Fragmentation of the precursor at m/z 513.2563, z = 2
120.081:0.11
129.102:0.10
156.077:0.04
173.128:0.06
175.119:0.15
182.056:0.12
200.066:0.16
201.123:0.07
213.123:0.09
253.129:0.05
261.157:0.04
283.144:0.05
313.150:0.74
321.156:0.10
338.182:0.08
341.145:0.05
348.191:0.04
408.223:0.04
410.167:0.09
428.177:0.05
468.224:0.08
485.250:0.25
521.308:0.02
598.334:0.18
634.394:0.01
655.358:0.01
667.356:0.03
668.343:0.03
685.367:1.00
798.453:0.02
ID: QDPSFLYR
Posterior probability: 90%
Mods: none | Precursor error: +0.2 ppm | Share of listed intensity explained: 68% | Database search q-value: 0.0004 | Organism: Homo sapiens | Observed mass: 1024.498 Da | Order not fixed by the main ion series: Q1-P3, F5-L6
Identified fragments:
- 120.081: Imm-F
- 175.119: y1
- 313.150: a3
- 321.156: y2-NH3
- 338.182: y2
- 341.145: b3
- 348.191: internal SFL
- 410.167: b4-H2O
- 428.177: b4
- 598.334: y4
- 667.356: y5-H2O
- 668.343: y5-NH3
- 685.367: y5

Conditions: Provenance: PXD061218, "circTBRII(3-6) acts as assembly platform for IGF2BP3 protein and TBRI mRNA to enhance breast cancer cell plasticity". The sample was sourced from Homo sapiens. Conditions of this sample: strain: MDA-MB-231; material: cell lysate; extract: RNA pull-down with biotinylated antisense probe, on-bead tryptic digest. Digestion: trypsin. Instrument = Orbitrap Exploris 480; fragmentation = HCD.